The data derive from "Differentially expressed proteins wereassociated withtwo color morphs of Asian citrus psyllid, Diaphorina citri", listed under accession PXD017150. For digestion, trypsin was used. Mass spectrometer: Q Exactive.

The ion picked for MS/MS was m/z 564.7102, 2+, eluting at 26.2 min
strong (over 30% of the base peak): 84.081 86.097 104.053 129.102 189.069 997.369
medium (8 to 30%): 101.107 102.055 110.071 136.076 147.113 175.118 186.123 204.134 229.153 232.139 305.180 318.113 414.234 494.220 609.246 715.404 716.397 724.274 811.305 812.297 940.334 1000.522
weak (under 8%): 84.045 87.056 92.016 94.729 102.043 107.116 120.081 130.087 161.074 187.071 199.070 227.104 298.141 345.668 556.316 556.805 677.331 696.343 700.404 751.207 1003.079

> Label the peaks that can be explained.
104.053 → imm M
86.097 → imm L/I
189.069 → b2
997.369 → y9
811.305 → y7
494.220 → y4
102.055 → imm E
724.274 → y6
609.246 → y5
175.118 → y1
232.139 → y2
318.113 → b3
84.045 → imm E-H2O
161.074 → a2

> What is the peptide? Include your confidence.
MGESDDC[Methylthio]IGR
Assignment confidence: almost certain
Next best: n/a

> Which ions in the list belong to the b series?
b2 and b3.

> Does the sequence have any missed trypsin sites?
None were missed.